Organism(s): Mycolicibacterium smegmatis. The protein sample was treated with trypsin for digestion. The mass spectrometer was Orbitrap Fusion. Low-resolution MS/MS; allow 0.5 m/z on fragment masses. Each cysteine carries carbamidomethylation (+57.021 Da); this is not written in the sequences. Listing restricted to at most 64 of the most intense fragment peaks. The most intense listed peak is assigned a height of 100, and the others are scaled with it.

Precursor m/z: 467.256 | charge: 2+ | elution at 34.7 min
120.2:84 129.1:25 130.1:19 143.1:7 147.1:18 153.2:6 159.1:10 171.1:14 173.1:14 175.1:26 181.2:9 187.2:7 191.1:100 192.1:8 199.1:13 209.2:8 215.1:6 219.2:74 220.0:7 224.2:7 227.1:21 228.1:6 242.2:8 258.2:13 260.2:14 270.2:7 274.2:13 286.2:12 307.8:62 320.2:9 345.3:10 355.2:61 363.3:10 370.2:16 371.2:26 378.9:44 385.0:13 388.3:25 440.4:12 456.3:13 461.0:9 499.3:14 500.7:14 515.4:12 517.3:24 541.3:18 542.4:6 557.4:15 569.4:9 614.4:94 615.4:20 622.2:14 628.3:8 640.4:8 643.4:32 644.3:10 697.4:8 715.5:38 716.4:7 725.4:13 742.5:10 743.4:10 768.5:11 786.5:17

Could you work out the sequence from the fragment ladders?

The neutral mass calculated from the precursor m/z 467.256 and charge 2+ is 932.497 Da.

From the C-terminus, the y series, with water plus one proton (19.018) as its origin:
y1 147.1: +128.1 = K/Q
y2 260.2: +113.1 = L/I
y3 388.3: +128.1 = K/Q
y4 517.3: +129.0 = E
y5 614.4: +97.1 = P
y6 715.5: +101.1 = T
y7 786.5: +71.0 = A
Remainder from the last y ion to MH+: 147.0 = F

Reading the b ions from the N-terminus, with a proton (1.007) as the start:
b2 219.2: +218.2 = a gap that fits A + F, or A + M(+15.99), or M + S (order open)
b3 320.2: +101.0 = T

The spectrum matches FATPEQLK, whose calculated mass is 932.497 Da. The steps do not tell L from I or K from Q, so the letters chosen there are not shown by the ladders.

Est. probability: 0.99
Ion assignments:
129.1 y1-H2O
147.1 y1
191.1 a2
219.2 b2
242.2 y2-H2O
260.2 y2
307.8 y5(2+)
320.2 b3
370.2 y3-H2O
371.2 y3-NH3
388.3 y3
499.3 y4-H2O
517.3 y4
614.4 y5
615.4 y5 M+1
697.4 y6-H2O
715.5 y6
716.4 y6 M+1
786.5 y7